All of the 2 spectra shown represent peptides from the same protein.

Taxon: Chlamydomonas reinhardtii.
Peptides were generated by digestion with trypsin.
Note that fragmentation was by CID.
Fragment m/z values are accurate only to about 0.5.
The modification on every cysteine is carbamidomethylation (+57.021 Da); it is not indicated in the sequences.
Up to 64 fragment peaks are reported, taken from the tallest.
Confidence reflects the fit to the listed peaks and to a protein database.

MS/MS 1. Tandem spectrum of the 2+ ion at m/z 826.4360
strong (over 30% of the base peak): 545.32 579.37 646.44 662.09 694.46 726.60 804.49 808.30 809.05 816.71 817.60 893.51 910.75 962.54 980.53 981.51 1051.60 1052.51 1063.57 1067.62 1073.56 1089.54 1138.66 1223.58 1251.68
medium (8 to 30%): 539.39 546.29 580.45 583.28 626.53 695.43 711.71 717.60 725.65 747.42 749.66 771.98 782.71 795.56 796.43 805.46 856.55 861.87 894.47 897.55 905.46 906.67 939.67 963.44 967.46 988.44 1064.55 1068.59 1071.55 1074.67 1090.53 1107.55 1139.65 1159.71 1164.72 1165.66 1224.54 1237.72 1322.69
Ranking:
  SLEASLASAKDQYLR [very strong]
Assigned peaks: 579.37 -> y4; 580.45 -> y4 13C; 583.28 -> b6-18; 626.53 -> y11^2; 662.09 -> y12^2; 694.46 -> y5; 695.43 -> y5 13C; 726.60 -> y13^2; 893.51 -> y7; 894.47 -> y7 13C; 980.53 -> y8; 981.51 -> y8 13C; 1051.60 -> y9; 1052.51 -> y9 13C; 1073.56 -> b11; 1074.67 -> b11 13C; 1164.72 -> y10; 1165.66 -> y10 13C; 1251.68 -> y11; 1322.69 -> y12

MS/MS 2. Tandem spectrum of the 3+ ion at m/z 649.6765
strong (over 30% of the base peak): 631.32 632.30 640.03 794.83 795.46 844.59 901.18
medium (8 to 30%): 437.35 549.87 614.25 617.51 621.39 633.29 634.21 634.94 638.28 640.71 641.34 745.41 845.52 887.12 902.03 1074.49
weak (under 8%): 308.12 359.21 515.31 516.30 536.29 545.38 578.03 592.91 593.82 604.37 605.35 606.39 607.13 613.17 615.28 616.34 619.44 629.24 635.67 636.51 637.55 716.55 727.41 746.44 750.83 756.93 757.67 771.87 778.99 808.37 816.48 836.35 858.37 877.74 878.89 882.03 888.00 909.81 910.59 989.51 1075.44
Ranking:
  TREESAALTDSVRGDVIK [very strong]
Assigned peaks: 437.35 -> y8^2; 516.30 -> b4; 545.38 -> y10^2; 637.55 -> y12^2; 716.55 -> y14^2; 727.41 -> b7-18; 745.41 -> b7; 746.44 -> b7 13C; 794.83 -> b15^2; 844.59 -> b16^2; 858.37 -> b8; 901.18 -> b17^2; 1074.49 -> b10; 1075.44 -> b10 13C

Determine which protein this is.
GrpE protein homolog (CGE1, Q945T1).

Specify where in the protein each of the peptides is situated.
SLEASLASAKDQYLR (105-119), TREESAALTDSVRGDVIK (131-148).

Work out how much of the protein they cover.
Of 260 residues, they cover 33 (13%).